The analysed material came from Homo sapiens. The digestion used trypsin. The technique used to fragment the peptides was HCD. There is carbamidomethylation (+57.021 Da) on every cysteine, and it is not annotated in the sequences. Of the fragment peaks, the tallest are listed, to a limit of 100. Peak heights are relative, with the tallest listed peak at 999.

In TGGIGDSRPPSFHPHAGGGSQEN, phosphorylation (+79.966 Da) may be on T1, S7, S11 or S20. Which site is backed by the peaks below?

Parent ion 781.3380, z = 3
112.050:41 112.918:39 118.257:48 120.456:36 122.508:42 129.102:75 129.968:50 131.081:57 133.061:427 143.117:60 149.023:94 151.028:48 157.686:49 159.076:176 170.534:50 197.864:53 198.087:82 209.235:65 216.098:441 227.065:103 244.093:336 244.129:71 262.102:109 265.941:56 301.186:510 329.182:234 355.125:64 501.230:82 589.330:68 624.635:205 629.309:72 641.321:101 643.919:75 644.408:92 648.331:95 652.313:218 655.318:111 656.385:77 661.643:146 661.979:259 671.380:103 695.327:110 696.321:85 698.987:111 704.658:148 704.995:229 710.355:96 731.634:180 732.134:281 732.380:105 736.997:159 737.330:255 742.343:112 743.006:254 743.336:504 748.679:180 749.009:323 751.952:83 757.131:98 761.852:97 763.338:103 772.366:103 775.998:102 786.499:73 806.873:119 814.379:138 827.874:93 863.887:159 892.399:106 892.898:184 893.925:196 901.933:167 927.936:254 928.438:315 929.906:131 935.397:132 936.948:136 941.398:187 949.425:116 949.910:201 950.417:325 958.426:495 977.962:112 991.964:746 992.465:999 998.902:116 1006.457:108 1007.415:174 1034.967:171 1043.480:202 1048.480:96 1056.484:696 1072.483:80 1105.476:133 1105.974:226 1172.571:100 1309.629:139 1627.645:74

Agreement with b13++ at 655.318, b15++ at 772.366 and b13 at 1309.629 is found for S20 but not for S11. With the modification on S20 there is a fit to b13++ at 655.318, b15++ at 772.366 and b13 at 1309.629; with it on S7 there is not. Putting the modification on S20 matches b2 at 159.076, b3 at 216.098 and b4 at 329.182; putting it on T1 does not. The modification is located at S20, i.e. TGGIGDSRPPSFHPHAGGGS[+79.9663]QEN.

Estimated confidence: secure, 99%
Labelled peaks: 131.08 is a2 | 133.06 is y1 | 159.08 is b2 | 198.09 is b3-H2O | 216.10 is b3 | 244.09 is y2-H2O | 262.10 is y2 | 301.19 is a4 | 329.18 is b4 | 501.23 is b6 | 655.32 is b13++ | 695.33 is b14-NH3++ | 748.68 is p-H3PO4+++ | 749.01 is p-H3PO4+++ isotope | 772.37 is b15++ | 927.94 is b20-H3PO4++ | 928.44 is b20-H3PO4++ isotope | 929.91 is y18-H3PO4++ | 935.40 is y10-H3PO4 | 958.43 is y19-H3PO4++ | 991.96 is b21-H3PO4++ | 992.47 is b21-H3PO4++ isotope | 998.90 is y19-NH3++ | 1007.42 is y19++ | 1043.48 is y21-H3PO4++ | 1056.48 is b22-H3PO4++ | 1105.48 is b22++ | 1105.97 is b22++ isotope | 1172.57 is b12 | 1309.63 is b13